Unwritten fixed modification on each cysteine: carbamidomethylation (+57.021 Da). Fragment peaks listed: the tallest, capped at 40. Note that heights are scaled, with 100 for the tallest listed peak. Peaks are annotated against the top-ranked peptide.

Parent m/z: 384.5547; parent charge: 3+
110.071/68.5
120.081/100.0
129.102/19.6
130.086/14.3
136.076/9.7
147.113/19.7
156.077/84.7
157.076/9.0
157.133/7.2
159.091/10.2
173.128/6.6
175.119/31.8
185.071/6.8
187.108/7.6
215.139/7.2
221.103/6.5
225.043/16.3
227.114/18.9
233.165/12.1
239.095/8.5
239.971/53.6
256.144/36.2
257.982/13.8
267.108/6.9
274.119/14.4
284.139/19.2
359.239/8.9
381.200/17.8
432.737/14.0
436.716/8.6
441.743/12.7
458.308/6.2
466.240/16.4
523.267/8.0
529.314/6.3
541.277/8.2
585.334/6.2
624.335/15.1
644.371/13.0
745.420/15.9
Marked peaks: 110.071 [imm(H)], 175.119 [y_1], 745.420 [y_7], 432.737 [b_9²⁺], 644.371 [y_6], 441.743 [y_8²⁺], 359.239 [y_3], 458.308 [y_4]
Plausible peptides:
1) IGVHTGEVALR - confident, 99%
Calculated monoisotopic mass: 1150.6459 Da; Matched intensity: 22%; Bonds covered: 7 of 10; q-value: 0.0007; From protein: Probable transcriptional regulatory protein (Probably LuxR/UhpA-family) (Rv0386, O53720); Species: Mycobacterium tuberculosis; Measured neutral mass: 1150.642 Da; Order not shown by the fragments: I1-V3, G6-E7

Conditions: The study's record names Homo sapiens and Mycobacterium tuberculosis H37Rv. Sample details: material: exhaled breath condensate; extract: total protein, trypsin digest. Enzyme used for proteolysis: trypsin. The mass spectrometer used for acquisition was Q Exactive HF-X.